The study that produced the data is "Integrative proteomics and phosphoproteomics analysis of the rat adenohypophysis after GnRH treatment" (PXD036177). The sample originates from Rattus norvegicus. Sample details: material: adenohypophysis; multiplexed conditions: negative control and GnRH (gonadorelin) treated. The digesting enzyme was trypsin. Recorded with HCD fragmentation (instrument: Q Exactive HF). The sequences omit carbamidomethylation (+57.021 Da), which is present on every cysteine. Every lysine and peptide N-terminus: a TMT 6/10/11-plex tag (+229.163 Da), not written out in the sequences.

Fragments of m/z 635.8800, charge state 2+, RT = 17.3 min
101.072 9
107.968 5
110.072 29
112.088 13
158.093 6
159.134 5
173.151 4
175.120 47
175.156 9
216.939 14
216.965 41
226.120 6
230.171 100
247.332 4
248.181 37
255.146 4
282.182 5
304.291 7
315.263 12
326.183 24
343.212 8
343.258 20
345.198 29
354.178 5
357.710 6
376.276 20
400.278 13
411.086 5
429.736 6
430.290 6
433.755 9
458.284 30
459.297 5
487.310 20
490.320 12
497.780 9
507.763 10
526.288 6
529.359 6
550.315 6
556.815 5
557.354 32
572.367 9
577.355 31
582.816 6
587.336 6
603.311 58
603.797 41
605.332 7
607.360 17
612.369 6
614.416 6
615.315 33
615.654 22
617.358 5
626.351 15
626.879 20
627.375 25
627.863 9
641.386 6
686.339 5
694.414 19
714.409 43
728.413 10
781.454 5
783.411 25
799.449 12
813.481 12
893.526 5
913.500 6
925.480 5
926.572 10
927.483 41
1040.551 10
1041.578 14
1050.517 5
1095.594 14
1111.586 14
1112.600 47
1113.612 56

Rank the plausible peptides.
DLVHSNK (prob. 99%)

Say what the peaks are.
m/z 110.072: H immonium
m/z 230.171: whole tag
m/z 345.198: b1+
m/z 357.710: y4++
m/z 376.276: y1+
m/z 430.290: a2+
m/z 458.284: b2+
m/z 490.320: y2+
m/z 529.359: a3+
m/z 557.354: b3+
m/z 577.355: y3+
m/z 626.879: prec-H2O++
m/z 627.375: prec-NH3++
m/z 694.414: b4+
m/z 714.409: y4+
m/z 781.454: b5+
m/z 813.481: y5+
m/z 926.572: y6+

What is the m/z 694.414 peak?
The ion at m/z 694.414 is b4+, corresponding to the first 4 residues (DLVH), charge 1+.